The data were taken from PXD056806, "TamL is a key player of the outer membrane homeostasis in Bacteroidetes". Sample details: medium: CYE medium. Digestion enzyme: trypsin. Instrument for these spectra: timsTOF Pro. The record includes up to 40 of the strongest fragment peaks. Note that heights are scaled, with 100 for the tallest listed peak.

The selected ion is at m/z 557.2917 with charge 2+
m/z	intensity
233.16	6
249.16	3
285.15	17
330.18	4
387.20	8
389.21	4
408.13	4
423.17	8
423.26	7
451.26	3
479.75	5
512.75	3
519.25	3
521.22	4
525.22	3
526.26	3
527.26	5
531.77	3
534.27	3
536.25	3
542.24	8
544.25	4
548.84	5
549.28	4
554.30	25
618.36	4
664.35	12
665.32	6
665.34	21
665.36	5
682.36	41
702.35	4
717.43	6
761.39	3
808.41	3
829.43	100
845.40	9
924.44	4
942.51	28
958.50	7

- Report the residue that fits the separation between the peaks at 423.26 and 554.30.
  Spacing 131.04 -> methionine (M), residue mass 131.04.

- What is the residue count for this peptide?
  Peptide length = 9 residues.

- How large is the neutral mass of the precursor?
  With 1.00728 as the proton mass, (m/z − 1.00728) × 2 = 1112.569 Da.

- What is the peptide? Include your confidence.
  GNLFQMYLK
Confidence in the match: almost certain
Also possible: none in contention

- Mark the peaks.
  285.15 [b3], 423.17 [internal QMY], 423.26 [y3], 536.25 [internal QMYL], 554.30 [y4], 665.34 [y5-NH3], 682.36 [y5], 829.43 [y6], 942.51 [y7]